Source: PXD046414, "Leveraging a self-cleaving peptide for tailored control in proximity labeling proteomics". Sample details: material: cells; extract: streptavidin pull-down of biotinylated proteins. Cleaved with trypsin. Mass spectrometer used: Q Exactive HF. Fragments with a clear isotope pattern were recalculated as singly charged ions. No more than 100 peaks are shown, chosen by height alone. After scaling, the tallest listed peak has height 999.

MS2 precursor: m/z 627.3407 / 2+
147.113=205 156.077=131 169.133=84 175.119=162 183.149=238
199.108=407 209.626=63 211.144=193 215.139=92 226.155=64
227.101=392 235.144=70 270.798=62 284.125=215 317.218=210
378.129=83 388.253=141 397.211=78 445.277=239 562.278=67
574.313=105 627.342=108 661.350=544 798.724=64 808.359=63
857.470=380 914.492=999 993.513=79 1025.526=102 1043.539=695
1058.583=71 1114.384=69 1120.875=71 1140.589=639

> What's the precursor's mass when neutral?
In daltons, 1252.667, from (m/z − 1.00728) × 2.

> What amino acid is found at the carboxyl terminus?
K = lysine.

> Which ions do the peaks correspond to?
147.113: y1
183.149: a2
199.108: int PE-CO
211.144: b2
227.101: int PE
284.125: int PEG
317.218: y3
388.253: y4
397.211: b4
445.277: y5
562.278: y12-NH3 2+
574.313: y6
627.342: precursor 2+
661.350: y7
857.470: y9
914.492: y10
1025.526: y11-H2O
1043.539: y11
1140.589: y12

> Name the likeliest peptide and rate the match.
  LPEGPVSEGAGLK, probability 99%

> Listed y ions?
y1, y3, y4, y5, y6, y7, y9, y10, y11 and y12.

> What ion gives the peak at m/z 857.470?
You are looking at y9 at m/z 857.470, which corresponds to the last 9 residues (PVSEGAGLK), charge 1+.